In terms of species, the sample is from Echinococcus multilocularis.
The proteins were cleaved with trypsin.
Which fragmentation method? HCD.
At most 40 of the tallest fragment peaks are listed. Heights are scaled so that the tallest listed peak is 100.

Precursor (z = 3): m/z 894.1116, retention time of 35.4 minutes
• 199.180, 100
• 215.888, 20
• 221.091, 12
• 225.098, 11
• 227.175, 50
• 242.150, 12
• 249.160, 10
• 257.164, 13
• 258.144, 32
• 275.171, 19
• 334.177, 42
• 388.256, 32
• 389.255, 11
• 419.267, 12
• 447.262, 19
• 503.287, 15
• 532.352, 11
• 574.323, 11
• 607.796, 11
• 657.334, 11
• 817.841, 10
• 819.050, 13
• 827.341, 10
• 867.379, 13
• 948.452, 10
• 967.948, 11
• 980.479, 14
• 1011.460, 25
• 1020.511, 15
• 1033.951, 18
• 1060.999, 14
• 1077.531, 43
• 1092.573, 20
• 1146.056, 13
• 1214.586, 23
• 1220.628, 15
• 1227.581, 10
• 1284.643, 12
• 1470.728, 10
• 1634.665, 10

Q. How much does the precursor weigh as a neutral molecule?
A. The calculation (m/z − 1.00728) × 3 returns 2679.313 Da.

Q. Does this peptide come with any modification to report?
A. No.

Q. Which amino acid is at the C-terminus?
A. K, that is, lysine.

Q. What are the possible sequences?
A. LLYGLVSHYQYEHGGGNAFADLQK - confident

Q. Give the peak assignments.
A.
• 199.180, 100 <a2+>
• 215.888, 20 <n/a>
• 221.091, 12 <YG internal>
• 225.098, 11 <SH internal>
• 227.175, 50 <b2+>
• 242.150, 12 <LQ internal>
• 249.160, 10 <n/a>
• 257.164, 13 <y2-H2O+>
• 258.144, 32 <y2-NH3+>
• 275.171, 19 <y2+>
• 334.177, 42 <LYG internal>
• 388.256, 32 <y3+>
• 389.255, 11 <n/a>
• 419.267, 12 <a4+>
• 447.262, 19 <b4+>
• 503.287, 15 <y4+>
• 532.352, 11 <n/a>
• 574.323, 11 <y5+>
• 607.796, 11 <y12++>
• 657.334, 11 <n/a>
• 817.841, 10 <n/a>
• 819.050, 13 <n/a>
• 827.341, 10 <n/a>
• 867.379, 13 <n/a>
• 948.452, 10 <n/a>
• 967.948, 11 <y17++>
• 980.479, 14 <b18++>
• 1011.460, 25 <y18++>
• 1020.511, 15 <y10+>
• 1033.951, 18 <n/a>
• 1060.999, 14 <y19++>
• 1077.531, 43 <y11+>
• 1092.573, 20 <n/a>
• 1146.056, 13 <y21++>
• 1214.586, 23 <y12+>
• 1220.628, 15 <n/a>
• 1227.581, 10 <y22++>
• 1284.643, 12 <n/a>
• 1470.728, 10 <n/a>
• 1634.665, 10 <n/a>
Looks chimeric with: TSQSYQSC[+57.0215]TILELTR [z=2] - 389.255 y3+ | 1092.573 y9+ | 1220.628 y10+ | 1470.728 y12+